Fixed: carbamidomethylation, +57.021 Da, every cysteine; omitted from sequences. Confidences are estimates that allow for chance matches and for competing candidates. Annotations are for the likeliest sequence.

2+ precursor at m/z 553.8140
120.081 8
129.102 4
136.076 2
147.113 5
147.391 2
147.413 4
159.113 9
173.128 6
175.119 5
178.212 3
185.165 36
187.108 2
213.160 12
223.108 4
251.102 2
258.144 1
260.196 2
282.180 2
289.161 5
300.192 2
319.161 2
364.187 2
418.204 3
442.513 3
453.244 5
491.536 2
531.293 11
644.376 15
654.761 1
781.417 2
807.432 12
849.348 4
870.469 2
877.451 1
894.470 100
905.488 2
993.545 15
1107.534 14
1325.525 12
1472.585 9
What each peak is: y1 +R at 175.119; y2 +N at 289.161; y3 +E at 418.204; y4 +L at 531.293; y5 +L at 644.376; y6 +Y at 807.432; y7 +S at 894.470; y8 +V at 993.545; b2 +IV at 213.160; b3 +S at 300.192; y7-NH3 at 877.451; b3-H2O at 282.180; a2 at 185.165; internal-VS-CO at 159.113; internal-VS at 187.108; internal-SY-CO at 223.108; internal-SY at 251.102; internal-SYL at 364.187; immonium Y at 136.076
Sequence: IVSYLLENR - 0.99
PTMs: none
Calculated mass: 1105.6132 Da
Precursor neutral mass: 1105.613 Da
Order taken from the database: none

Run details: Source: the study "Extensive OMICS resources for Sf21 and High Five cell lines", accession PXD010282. Organisms in this study: Spodoptera frugiperda and Trichoplusia ni. Recorded for this sample: strain: High Five; material: cells; extract: tryptic peptides, high pH reversed-phase prefractionated; method: MaxQuant Andromeda peak list, HCD FTMS. Cleaved with trypsin. Fragment peaks have been charge-reduced to 1+ wherever their charge could be determined.